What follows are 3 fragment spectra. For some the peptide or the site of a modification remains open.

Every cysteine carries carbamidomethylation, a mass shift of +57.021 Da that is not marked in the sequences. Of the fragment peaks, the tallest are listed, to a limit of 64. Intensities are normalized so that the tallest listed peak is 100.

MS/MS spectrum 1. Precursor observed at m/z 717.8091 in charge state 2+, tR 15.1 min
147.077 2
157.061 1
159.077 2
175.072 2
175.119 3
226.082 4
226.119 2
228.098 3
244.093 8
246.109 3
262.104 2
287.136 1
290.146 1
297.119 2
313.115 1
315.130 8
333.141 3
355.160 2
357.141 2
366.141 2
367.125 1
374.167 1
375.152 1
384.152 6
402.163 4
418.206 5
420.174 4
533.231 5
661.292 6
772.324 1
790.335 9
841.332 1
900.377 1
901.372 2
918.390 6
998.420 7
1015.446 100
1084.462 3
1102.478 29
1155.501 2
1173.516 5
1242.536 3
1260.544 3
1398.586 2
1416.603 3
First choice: SSSASPQEQDQDR
ID confidence: 99%
Could also be: none close
Mass error: +1.2 ppm | Explained intensity: 90% | Bonds covered: 11 of 12 | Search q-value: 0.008
Marked peaks:
m/z 175.119: y1+
m/z 290.146: y2+
m/z 418.206: y3+
m/z 533.231: y4+
m/z 661.292: y5+
m/z 790.335: y6+
m/z 918.390: y7+
m/z 1015.446: y8+
m/z 1102.478: y9+
m/z 1173.516: y10+
m/z 1260.544: y11+
m/z 175.072: b2+
m/z 262.104: b3+
m/z 333.141: b4+
m/z 420.174: b5+
m/z 772.324: y6-H2O+
m/z 900.377: y7-H2O+
m/z 901.372: y7-NH3+
m/z 998.420: y8-NH3+
m/z 1084.462: y9-H2O+
m/z 1155.501: y10-H2O+
m/z 1242.536: y11-H2O+
m/z 157.061: b2-H2O+
m/z 244.093: b3-H2O+
m/z 315.130: b4-H2O+
m/z 402.163: b5-H2O+
m/z 147.077: a2+
m/z 159.077: int. SA
m/z 226.119: int. PQ
m/z 228.098: int. SSA-H2O
m/z 246.109: int. SSA
m/z 355.160: int. PQE

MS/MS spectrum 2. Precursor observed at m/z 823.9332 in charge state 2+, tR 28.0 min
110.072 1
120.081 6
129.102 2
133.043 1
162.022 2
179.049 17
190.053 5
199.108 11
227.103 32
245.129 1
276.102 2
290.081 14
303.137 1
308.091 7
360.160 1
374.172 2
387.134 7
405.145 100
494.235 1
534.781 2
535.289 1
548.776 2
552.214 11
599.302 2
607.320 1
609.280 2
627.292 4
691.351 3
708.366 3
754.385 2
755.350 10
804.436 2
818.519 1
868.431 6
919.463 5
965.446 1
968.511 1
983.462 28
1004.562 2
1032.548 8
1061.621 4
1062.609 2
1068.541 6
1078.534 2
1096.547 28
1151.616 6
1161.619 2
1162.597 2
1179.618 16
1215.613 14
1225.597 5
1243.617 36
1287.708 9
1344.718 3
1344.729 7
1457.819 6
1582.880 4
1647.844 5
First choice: [+42.0106]-M[+15.9949]LGPEGGEGFVVKLR
ID confidence: 55%
Could also be: none close
Marked peaks:
m/z 818.519: y7+
m/z 1061.621: y10+
m/z 1287.708: y12+
m/z 1344.729: y13+
m/z 1457.819: y14+
m/z 190.053: b1+
m/z 303.137: b2+
m/z 360.160: b3+
m/z 120.081: Imm-F

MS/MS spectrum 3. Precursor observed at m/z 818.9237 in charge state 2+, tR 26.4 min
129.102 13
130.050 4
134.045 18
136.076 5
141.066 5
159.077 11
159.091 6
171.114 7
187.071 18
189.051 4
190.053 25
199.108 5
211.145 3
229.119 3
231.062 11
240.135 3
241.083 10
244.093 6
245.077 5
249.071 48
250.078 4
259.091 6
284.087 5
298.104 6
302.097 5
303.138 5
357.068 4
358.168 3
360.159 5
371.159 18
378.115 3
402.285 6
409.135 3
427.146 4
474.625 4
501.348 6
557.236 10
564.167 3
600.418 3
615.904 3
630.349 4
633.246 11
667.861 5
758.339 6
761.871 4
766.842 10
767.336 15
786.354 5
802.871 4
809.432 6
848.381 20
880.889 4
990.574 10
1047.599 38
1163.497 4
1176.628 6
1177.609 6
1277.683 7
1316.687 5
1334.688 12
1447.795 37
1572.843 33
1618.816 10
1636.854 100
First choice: [+42.0106]-M[+15.9949]LGTEGGEGFVVKVR
ID confidence: 95%
Could also be: none close
Mass error: +2.3 ppm | Explained intensity: 26% | Bonds covered: 9 of 14 | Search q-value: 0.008
Marked peaks:
m/z 402.285: y3+
m/z 501.348: y4+
m/z 600.418: y5+
m/z 990.574: y9+
m/z 1047.599: y10+
m/z 1176.628: y11+
m/z 1277.683: y12+
m/z 1334.688: y13+
m/z 667.861: y13++
m/z 1447.795: y14+
m/z 190.053: b1+
m/z 303.138: b2+
m/z 360.159: b3+
m/z 630.349: y12-H2O++
m/z 1316.687: y13-H2O+
m/z 244.093: int. EGG

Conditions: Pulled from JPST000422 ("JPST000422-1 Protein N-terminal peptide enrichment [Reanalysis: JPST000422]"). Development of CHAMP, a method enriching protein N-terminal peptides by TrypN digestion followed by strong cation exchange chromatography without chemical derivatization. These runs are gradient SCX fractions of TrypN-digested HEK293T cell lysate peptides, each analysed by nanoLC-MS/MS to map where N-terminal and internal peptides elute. Sample conditions: run type: fraction series; organism: Homo sapiens; strain: HEK293T; material: cells; extract: TrypN digest, SCX salt gradient fractionation; fraction: SCX fraction 16. Digestion was done with trypsin. The spectra were recorded on Orbitrap Fusion Lumos.